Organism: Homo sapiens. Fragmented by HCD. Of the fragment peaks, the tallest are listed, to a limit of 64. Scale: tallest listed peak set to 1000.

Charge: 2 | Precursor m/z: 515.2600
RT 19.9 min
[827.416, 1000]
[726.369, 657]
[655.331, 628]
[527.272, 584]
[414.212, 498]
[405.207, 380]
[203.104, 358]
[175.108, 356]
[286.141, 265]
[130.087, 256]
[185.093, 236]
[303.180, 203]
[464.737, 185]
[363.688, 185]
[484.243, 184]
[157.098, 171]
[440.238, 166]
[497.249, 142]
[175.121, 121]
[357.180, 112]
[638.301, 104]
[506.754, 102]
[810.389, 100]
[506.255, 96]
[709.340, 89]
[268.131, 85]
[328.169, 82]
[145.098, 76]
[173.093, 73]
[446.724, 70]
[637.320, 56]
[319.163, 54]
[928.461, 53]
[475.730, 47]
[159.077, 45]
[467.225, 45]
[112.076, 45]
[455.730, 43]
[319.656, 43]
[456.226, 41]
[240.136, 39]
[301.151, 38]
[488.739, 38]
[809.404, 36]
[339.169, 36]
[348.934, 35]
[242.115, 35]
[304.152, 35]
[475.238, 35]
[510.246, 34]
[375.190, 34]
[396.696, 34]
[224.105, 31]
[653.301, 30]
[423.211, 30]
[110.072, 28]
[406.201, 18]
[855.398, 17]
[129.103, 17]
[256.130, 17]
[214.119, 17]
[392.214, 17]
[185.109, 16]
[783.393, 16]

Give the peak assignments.
y1 175.121, y2 303.180, y3 440.238, y4 527.272, y5 655.331, y5 2+ 328.169, y6 726.369, y6 2+ 363.688, y7 827.416, y7 2+ 414.212, y8 928.461, y8 2+ 464.737, b2 203.104, b3 304.152, b4 375.190, b8 855.398, y3-NH3 423.211, y4-NH3 510.246, y5-H2O 637.320, y5-NH3 638.301, y5-H2O 2+ 319.163, y5-NH3 2+ 319.656, y7-H2O 809.404, y7-NH3 810.389, y7-H2O 2+ 405.207, y8-H2O 2+ 455.730, y8-NH3 2+ 456.226, b2-H2O 185.093, b3-H2O 286.141, b4-H2O 357.180, a2 175.108, parent-H2O 2+ 506.255, int. TA-CO 145.098, int. TA 173.093, int. TAQ 301.151, H immonium 110.072, parent-H2O 2+ isotope 506.754

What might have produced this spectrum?
TTTAQSHQR
Estimated confidence: 0.99
Other candidates: none in contention